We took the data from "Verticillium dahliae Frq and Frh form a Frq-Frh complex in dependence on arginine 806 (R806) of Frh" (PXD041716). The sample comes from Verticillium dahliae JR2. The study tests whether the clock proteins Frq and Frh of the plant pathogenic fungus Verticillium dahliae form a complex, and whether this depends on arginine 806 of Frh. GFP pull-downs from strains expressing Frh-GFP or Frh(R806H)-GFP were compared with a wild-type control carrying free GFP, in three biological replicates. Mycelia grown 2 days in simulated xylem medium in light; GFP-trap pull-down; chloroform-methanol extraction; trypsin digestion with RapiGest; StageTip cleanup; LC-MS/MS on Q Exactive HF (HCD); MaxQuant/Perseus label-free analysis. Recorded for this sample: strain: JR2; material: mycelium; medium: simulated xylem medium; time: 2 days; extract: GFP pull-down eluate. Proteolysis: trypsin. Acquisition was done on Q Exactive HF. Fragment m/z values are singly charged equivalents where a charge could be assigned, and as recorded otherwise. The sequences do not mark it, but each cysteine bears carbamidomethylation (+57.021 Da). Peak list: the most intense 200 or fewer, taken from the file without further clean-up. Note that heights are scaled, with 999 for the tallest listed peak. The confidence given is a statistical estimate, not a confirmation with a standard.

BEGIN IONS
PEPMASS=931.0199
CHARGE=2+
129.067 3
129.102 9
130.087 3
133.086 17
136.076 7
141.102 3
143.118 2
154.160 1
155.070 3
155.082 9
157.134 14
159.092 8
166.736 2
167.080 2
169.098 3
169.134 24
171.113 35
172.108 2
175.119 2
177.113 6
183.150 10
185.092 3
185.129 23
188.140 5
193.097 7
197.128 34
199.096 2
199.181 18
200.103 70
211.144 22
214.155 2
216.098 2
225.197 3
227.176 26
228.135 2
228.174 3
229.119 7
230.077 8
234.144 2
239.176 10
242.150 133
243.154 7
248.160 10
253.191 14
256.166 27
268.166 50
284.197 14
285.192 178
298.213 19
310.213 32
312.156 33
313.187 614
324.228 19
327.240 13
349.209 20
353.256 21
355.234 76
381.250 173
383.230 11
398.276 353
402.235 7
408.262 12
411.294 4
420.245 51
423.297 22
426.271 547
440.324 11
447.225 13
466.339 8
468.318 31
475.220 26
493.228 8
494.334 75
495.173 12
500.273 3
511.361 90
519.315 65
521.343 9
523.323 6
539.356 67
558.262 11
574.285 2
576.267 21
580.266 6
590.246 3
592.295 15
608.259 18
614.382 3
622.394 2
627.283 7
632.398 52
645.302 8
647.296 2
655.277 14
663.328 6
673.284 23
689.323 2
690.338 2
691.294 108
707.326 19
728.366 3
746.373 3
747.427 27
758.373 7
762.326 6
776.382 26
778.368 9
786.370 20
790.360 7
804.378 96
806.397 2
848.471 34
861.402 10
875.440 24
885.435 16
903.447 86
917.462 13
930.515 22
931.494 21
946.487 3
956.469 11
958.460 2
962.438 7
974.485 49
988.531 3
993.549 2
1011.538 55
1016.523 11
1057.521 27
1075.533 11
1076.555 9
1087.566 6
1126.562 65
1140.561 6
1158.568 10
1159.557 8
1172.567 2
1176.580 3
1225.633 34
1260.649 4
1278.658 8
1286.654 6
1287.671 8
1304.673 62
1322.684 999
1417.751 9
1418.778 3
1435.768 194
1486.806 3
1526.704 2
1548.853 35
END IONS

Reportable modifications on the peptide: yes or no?
No, none.

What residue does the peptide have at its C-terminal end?
Lysine, K.

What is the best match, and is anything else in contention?
- LGAAIIPVDYTDIVATTK [0.99]

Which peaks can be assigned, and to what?
int GA = 129.067, y1-H2O = 129.102, y1-NH3 = 130.087, immonium Y = 136.076, a2 = 143.118, int AI-CO = 157.134, int PV-CO = 169.134, b2 = 171.113, int IP-CO = 183.150, int AI = 185.129, int PV = 197.128, int II-CO = 199.181, int GAA = 200.103, int IP = 211.144, a3 = 214.155, int II = 227.176, int DI = 229.119, b3 = 242.150, b3 13C = 243.154, y2 = 248.160, int AAI = 256.166, int IVA = 284.197, a4 = 285.192, int AII = 298.213, int IPV = 310.213, int PVD = 312.156, b4 = 313.187, int IIP = 324.228, y3 = 349.209, a5 = 398.276, y4-H2O = 402.235, b5-H2O = 408.262, y4 = 420.245, int IIPV = 423.297, b5 = 426.271, int PVDY = 475.220, int YTDI = 493.228, int DYTD = 495.173, a6 = 511.361, y5 = 519.315, b6-H2O = 521.343, b6 = 539.356, int PVDYT = 576.267, y6-H2O = 614.382, y6 = 632.398, int PVDYTD = 691.294, y7 = 747.427, y8 = 848.471, y9 = 1011.538, y10 = 1126.562, y11 = 1225.633, y12-H2O = 1304.673, y12 = 1322.684, y13-H2O = 1417.751, y13 = 1435.768, y14 = 1548.853

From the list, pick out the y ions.
y2, y3, y4, y5, y6, y7, y8, y9, y10, y11, y12, y13 and y14.

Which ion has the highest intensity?
What appears at m/z 1322.684 is y12, namely the last 12 residues (PVDYTDIVATTK), charge 1+.